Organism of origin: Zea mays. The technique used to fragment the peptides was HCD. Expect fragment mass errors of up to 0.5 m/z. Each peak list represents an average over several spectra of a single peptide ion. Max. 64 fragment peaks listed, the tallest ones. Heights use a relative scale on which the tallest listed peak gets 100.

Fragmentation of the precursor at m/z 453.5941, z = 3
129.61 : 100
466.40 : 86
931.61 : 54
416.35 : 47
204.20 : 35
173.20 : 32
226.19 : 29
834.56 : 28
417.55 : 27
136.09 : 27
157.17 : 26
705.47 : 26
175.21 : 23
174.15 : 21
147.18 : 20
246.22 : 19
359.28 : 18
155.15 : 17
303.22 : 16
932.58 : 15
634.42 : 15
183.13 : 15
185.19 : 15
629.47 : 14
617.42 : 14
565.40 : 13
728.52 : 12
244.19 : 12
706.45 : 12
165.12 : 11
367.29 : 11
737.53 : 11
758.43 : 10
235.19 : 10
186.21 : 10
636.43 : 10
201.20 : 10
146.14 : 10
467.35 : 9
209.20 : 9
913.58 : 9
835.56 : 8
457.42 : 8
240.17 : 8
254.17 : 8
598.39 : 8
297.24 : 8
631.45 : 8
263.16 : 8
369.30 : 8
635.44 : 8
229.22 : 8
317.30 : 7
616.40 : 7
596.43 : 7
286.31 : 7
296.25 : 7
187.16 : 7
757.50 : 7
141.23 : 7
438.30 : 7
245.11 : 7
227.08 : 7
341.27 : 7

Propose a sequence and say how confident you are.
LADKPPTAVYVGK
Match confidence: firm, 99%
Other contenders: none

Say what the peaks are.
{"147.18": "y1", "204.20": "y2", "303.22": "y3", "565.40": "y5", "636.43": "y6", "737.53": "y7", "369.30": "y7++", "834.56": "y8", "931.61": "y9", "416.35": "y12+++", "185.19": "b2", "263.16": "b5++", "286.31": "y3-NH3", "913.58": "y9-H2O", "705.47": "b7-H2O", "438.30": "b9-H2O++", "157.17": "a2", "466.40": "y4 or y9++", "136.09": "immonium Y", "706.45": "b7-H2O 13C", "835.56": "y8 13C", "932.58": "y9 13C"}

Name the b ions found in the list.
b2 and b5.

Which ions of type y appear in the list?
y1, y2, y3, y5, y6, y7, y8, y9 and y12.